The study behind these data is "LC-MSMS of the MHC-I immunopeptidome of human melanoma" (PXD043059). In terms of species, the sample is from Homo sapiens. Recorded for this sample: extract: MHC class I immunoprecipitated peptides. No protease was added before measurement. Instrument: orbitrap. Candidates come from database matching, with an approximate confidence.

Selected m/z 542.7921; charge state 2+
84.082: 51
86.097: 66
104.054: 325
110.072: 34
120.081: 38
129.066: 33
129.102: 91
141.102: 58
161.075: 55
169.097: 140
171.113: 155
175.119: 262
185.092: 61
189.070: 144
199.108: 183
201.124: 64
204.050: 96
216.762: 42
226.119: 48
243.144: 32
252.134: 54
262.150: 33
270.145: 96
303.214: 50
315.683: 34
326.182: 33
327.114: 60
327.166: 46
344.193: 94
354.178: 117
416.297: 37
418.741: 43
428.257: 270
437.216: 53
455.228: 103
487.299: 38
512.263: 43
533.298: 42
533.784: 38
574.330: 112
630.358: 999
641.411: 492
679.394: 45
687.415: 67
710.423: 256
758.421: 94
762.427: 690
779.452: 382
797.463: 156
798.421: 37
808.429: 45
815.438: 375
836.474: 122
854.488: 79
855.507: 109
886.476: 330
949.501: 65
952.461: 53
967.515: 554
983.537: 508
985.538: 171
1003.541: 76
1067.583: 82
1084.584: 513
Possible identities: {"TPAGQPTAVSR": "high"}
Mods: none; Elemental formula: C45H77N15O16; Mass error: +2.2 ppm; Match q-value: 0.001; Species: Homo sapiens; Precursor neutral mass: 1083.570 Da
Annotation: 171.113 (a(2)+), 175.119 (y(1)+), 199.108 (b(2)+), 226.119 (internal-PAG), 252.134 (b(3)-H2O+), 262.150 (y(2)+), 270.145 (b(3)+), 315.683 (y(6)++), 327.166 (b(4)+), 344.193 (y(3)-NH3+), 354.178 (internal-PAGQ), 437.216 (b(5)-H2O+), 455.228 (b(5)+), 533.784 (prec-H2O++), 630.358 (y(6)+), 758.421 (y(7)+), 815.438 (y(8)+), 886.476 (y(9)+), 983.537 (y(10)+)
Likely also present: ETPAISPSKR (2+, m/z 543.30): 303.214 (y(2)+), 487.299 (y(4)+), 574.330 (y(5)+), 687.415 (y(6)+), 855.507 (y(8)+)